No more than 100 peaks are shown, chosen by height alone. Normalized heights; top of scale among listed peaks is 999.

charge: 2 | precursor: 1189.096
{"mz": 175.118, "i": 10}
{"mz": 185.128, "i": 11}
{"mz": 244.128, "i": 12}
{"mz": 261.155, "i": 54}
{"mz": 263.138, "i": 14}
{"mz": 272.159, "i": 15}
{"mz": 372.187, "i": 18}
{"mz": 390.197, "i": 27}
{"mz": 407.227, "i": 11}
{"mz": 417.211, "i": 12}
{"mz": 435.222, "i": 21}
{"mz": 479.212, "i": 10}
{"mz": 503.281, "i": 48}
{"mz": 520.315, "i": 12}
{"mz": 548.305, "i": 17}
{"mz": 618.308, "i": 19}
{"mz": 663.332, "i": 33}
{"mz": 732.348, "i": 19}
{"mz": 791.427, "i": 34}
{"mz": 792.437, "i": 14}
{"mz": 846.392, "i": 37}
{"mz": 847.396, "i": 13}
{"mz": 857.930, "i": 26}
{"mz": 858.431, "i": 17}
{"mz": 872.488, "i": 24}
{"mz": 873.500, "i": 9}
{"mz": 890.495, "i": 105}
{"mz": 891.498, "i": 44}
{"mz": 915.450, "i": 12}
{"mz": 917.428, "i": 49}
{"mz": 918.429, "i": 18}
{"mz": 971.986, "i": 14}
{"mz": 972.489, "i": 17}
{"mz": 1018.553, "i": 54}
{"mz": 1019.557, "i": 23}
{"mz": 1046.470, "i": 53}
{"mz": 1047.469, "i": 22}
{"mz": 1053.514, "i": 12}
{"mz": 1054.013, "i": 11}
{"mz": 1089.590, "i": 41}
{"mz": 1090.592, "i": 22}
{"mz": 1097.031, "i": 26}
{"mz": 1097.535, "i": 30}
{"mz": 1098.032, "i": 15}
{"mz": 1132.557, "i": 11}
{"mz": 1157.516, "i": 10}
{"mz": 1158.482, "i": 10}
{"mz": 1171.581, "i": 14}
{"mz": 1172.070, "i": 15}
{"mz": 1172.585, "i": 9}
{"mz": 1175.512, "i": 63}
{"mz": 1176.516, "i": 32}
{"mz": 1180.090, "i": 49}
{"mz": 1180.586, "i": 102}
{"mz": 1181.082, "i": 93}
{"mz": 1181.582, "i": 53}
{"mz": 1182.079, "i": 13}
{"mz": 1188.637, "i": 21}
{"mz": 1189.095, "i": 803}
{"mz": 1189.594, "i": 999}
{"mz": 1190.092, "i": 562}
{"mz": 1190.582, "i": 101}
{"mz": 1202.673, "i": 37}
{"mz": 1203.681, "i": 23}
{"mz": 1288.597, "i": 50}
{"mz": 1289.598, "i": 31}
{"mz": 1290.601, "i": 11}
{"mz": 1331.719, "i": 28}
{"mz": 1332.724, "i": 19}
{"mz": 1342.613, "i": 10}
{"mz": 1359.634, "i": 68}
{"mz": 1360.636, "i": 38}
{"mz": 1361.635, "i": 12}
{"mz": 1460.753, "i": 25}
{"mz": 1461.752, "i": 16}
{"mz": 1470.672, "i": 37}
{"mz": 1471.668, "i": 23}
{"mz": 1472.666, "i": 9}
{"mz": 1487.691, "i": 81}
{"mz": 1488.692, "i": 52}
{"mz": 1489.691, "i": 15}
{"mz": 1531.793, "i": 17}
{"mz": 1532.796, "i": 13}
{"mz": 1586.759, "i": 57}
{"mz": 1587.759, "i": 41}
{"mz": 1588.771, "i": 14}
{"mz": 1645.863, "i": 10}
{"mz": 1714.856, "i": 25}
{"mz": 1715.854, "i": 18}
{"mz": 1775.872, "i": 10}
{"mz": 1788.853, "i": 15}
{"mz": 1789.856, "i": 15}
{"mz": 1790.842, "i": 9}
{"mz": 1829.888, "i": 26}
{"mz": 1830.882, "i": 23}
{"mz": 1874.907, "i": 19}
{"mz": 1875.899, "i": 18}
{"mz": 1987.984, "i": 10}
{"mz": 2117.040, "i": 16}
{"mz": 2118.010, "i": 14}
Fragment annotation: y2 +NK at 261.16, y3 +E at 390.20, y4 +L at 503.28, y5 +D at 618.31, y6 +N at 732.35, y7 +N at 846.39, y8 +A at 917.43, y9 +E at 1046.47, y10 +E at 1175.51, y11 +L at 1288.60, y12 +A at 1359.63, y13 +Q at 1487.69, y14 +V at 1586.76, y15 +K at 1714.86, y15++ at 857.93, y16 +D at 1829.89, y16++ at 915.45, y17++ +L at 971.99, y18++ +Y at 1053.51, y19++ +S at 1097.03, y20++ +A at 1132.56, b2 +LA at 185.13, b3 +S at 272.16, b4 +Y at 435.22, b5 +L at 548.31, b6 +D at 663.33, b7 +K at 791.43, b8 +V at 890.50, b9 +Q at 1018.55, b10 +A at 1089.59, b11 +L at 1202.67, b12 +E at 1331.72, b13 +E at 1460.75, b14 +A at 1531.79, b17 +NND at 1874.91, b18 +L at 1987.98, b19 +E at 2117.04, y2-NH3 at 244.13, y3-H2O at 372.19, y10-NH3 at 1158.48, y12-NH3 at 1342.61, y13-NH3 at 1470.67, b4-H2O at 417.21, b8-H2O at 872.49, a4 at 407.23, a5 at 520.32, prec-H2O++ at 1180.09, prec-NH3++ at 1180.59, prec++ at 1189.10, int. SYLD at 479.21, b7 isotope at 792.44, y7 isotope at 847.40, y15++ isotope at 858.43, b8 isotope at 891.50, y8 isotope at 918.43, y17++ isotope at 972.49, b9 isotope at 1019.56, y9 isotope at 1047.47, y18++ isotope at 1054.01, b10 isotope at 1090.59, y19++ isotope at 1097.54, y19++ 2nd isotope at 1098.03, y10 isotope at 1176.52, prec-NH3++ isotope at 1181.08, prec-NH3++ 2nd isotope at 1181.58, prec-NH3++ 3rd isotope at 1182.08, prec++ isotope at 1189.59, prec++ 2nd isotope at 1190.09, b11 isotope at 1203.68, y11 isotope at 1289.60, y11 2nd isotope at 1290.60, b12 isotope at 1332.72, y12 isotope at 1360.64, y12 2nd isotope at 1361.64, b13 isotope at 1461.75, y13-NH3 isotope at 1471.67, y13-NH3 2nd isotope at 1472.67, y13 isotope at 1488.69, y13 2nd isotope at 1489.69, b14 isotope at 1532.80, y14 isotope at 1587.76, y14 2nd isotope at 1588.77, y15 isotope at 1715.85, y16 isotope at 1830.88, b17 isotope at 1875.90
First choice: LASYLDKVQALEEANNDLENK
P(correct): 0.99
PTMs: none; Molecular formula: C102H165N27O38; Explained intensity: 95%; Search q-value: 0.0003; Observed mass: 2376.177 Da; Residues the ladder does not order: N20-K21

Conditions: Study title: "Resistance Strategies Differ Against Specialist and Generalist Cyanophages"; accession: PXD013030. Conditions of this sample: organism: Synechococcus; treatment: cyanophage infection. Protease for the digest: trypsin. Run on Q Exactive, fragmented with HCD.